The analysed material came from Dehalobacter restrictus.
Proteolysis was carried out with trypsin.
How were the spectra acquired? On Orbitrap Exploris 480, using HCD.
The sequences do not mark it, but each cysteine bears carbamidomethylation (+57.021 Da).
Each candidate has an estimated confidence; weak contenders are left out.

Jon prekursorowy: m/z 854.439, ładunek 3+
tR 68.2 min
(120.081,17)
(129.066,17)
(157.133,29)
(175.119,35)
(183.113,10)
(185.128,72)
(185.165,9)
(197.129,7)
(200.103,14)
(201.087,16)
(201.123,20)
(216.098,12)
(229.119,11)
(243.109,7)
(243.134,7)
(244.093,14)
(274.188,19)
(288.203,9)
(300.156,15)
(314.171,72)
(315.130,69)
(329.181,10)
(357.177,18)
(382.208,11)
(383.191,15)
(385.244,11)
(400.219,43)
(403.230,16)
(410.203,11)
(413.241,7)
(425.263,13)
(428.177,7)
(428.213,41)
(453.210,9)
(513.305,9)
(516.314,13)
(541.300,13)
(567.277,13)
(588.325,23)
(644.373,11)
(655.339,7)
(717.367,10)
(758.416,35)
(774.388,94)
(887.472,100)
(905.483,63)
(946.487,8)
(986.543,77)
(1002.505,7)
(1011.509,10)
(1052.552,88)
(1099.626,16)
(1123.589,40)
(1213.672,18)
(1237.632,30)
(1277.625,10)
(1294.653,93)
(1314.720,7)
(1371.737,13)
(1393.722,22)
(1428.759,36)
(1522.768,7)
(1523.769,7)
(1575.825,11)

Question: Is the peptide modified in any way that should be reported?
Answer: No, there is none to report.

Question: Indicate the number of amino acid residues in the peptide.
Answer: Its length is 24 residues.

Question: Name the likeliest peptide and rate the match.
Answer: AGADIIETNTFGGTNIVLGEYHLR [99%]

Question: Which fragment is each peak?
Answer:
y1: 175.119
y2: 288.203
y3: 425.263
y4: 588.325
y5: 717.367
y6: 774.388
y7: 887.472
y8: 986.543
y9: 1099.626
y10: 1213.672
y11: 1314.720
y12: 1371.737
y13: 1428.759
y14: 1575.825
y17^2: 946.487
b2: 129.066
b3: 200.103
b4: 315.130
b5: 428.213
b6: 541.300
b5-18: 410.203
a5: 400.219
a6: 513.305
internal DI-28: 201.123
internal TN: 216.098
internal DI: 229.119
internal IE: 243.134
internal GAD: 244.093
internal ADI: 300.156
internal TNI: 329.181
internal GADI: 357.177
F immonium: 120.081
Further peaks fit a co-eluting peptide: IAEVGNAFFNQLEVR, 2+, precursor 853.95. Ions: b2 185.128, y2 274.188, b3 314.171, y3 403.230, b4 413.241, y4 516.314, y5 644.373, b7 655.339, y6 758.416, y7 905.483, y8 1052.552, y9 1123.589, y10 1237.632, y11 1294.653, y12 1393.722, y13 1522.768